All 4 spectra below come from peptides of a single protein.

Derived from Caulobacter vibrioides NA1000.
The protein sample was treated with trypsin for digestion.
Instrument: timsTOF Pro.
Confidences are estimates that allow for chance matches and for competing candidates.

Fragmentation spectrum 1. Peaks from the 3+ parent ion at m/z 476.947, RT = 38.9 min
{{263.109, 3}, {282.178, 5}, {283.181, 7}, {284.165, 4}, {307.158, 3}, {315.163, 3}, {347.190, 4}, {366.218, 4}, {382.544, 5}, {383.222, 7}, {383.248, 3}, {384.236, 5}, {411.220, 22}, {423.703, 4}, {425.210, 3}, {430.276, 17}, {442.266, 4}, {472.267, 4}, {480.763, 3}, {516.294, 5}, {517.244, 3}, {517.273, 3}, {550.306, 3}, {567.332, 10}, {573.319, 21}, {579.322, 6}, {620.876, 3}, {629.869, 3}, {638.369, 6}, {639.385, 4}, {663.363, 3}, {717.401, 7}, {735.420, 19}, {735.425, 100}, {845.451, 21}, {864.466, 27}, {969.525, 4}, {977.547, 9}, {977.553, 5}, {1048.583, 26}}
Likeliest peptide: GIIPALEPAHALAR
Confidence: confident
Other contenders: nothing close
Ions assigned:
mz,ion
430.28,y4
567.33,y5
638.37,y6
735.43,y7
864.47,y8
977.55,y9
1048.58,y10
573.32,y11^2
629.87,y12^2
550.31,y5-NH3
480.76,y9-NH3^2
516.29,y10-NH3^2
282.18,internal IPA
411.22,internal PALE

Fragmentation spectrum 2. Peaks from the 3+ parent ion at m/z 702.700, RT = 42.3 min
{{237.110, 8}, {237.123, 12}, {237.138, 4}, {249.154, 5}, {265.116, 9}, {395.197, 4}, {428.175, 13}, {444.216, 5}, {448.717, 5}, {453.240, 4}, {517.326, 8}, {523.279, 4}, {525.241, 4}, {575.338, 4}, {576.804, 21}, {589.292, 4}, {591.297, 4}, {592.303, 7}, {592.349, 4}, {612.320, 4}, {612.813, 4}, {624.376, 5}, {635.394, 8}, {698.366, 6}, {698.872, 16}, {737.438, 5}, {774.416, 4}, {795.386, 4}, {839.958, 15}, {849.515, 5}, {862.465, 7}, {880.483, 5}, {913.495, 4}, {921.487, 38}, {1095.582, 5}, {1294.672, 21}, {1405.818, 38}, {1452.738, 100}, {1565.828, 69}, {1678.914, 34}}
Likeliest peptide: TYYLIGTAAGPHPYPVMVR
Confidence: confident
Other contenders: nothing close
Ions assigned:
mz,ion
1095.58,y9
576.80,y10^2
612.32,y11^2
1294.67,y12
698.37,y13^2
1452.74,y14
1565.83,y15
1678.91,y16
839.96,y16^2
921.49,y17^2
265.12,b2
428.18,b3
774.42,y15-H2O^2
237.12,a2

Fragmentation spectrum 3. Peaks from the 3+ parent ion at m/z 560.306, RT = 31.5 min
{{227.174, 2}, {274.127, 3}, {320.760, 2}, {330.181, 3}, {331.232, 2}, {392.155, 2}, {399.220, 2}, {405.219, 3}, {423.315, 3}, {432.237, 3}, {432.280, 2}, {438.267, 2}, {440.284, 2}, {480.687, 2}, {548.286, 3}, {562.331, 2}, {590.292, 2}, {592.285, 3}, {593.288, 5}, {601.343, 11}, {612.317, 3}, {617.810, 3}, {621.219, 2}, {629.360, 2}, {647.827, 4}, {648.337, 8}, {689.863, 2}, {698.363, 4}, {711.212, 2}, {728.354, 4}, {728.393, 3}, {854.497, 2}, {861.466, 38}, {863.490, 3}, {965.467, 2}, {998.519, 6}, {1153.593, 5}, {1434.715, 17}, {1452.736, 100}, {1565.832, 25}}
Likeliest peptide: LIGTAAGPHPYPVMVR
Confidence: confident
Other contenders: nothing close
Ions assigned:
mz,ion
405.22,y3
601.34,y5
861.47,y7
998.52,y8
548.29,y9^2
612.32,y11^2
647.83,y12^2
698.36,y13^2
1452.74,y14
1565.83,y15
227.17,b2
689.86,y13-NH3^2
1434.72,y14-H2O
438.27,b5-H2O
330.18,internal VMV
592.29,internal PHPYP

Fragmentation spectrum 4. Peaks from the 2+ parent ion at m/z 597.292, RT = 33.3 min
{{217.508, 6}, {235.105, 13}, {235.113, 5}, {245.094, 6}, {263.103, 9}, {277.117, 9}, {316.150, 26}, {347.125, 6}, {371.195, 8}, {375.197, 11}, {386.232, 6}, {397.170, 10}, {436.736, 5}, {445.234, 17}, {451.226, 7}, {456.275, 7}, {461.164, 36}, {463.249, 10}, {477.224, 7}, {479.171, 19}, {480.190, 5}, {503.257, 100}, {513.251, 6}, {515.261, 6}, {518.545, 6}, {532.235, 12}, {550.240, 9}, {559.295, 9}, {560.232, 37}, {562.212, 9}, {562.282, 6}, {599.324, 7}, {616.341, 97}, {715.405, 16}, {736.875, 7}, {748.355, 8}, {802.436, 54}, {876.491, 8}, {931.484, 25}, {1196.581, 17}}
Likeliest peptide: DFQ(+0.98)SVIGAEAR
Confidence: confident
Other contenders: nothing close
Ions assigned:
mz,ion
375.20,y3
503.26,y5
616.34,y6
715.41,y7
802.44,y8
931.48,y9
263.10,b2
479.17,b4
748.36,b7
599.32,y6-NH3
245.09,b2-H2O
461.16,b4-H2O
560.23,b5-H2O
235.11,a2
277.12,internal FQ(+0.98)
316.15,internal Q(+0.98)SV
371.20,internal IGAE

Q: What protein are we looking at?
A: Tryptophan synthase beta chain (trpB, P12290).

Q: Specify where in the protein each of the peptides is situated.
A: TYYLIGTAAGPHPYPVMVR (196-214), LIGTAAGPHPYPVMVR (199-214), DFQSVIGAEAR (215-225), GIIPALEPAHALAR (356-369).

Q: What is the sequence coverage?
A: 44 of 406 residues, which is 11%.